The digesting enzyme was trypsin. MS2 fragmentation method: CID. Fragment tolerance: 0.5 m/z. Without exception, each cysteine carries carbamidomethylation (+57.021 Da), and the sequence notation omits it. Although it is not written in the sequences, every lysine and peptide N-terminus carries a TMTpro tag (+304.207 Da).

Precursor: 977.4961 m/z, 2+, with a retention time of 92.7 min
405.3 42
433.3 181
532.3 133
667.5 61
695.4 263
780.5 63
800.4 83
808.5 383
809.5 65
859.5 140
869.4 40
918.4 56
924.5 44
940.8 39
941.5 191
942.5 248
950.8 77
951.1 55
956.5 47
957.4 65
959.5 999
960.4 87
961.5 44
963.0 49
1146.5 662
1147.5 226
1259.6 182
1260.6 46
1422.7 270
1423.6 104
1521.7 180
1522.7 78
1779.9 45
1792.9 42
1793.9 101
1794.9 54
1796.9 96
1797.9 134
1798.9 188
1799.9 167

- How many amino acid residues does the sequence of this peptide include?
  13 amino acid residues.

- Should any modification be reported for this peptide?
  No, there is none to report.

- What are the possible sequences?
  QVYLPMSYCYAVR 99%

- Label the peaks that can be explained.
  405.3	a(1)
433.3	b(1)
532.3	b(2)
667.5	a(3)
695.4	b(3)
780.5	a(4)
808.5	b(4)
809.5	b(4) isotope
918.4	y(7)
1146.5	y(9)
1147.5	y(9) isotope
1259.6	y(10)
1260.6	y(10) isotope
1422.7	y(11)
1423.6	y(11) isotope
1521.7	y(12)
1522.7	y(12) isotope
1779.9	b(12)

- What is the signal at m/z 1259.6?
  m/z 1259.6 is assigned as y(10), that is, the last 10 residues (LPMSYCYAVR), charge 1+.

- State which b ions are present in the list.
  b1, b2, b3, b4 and b12.

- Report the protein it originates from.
  Lanosterol synthase (LSS, P48449), residues 235 to 247.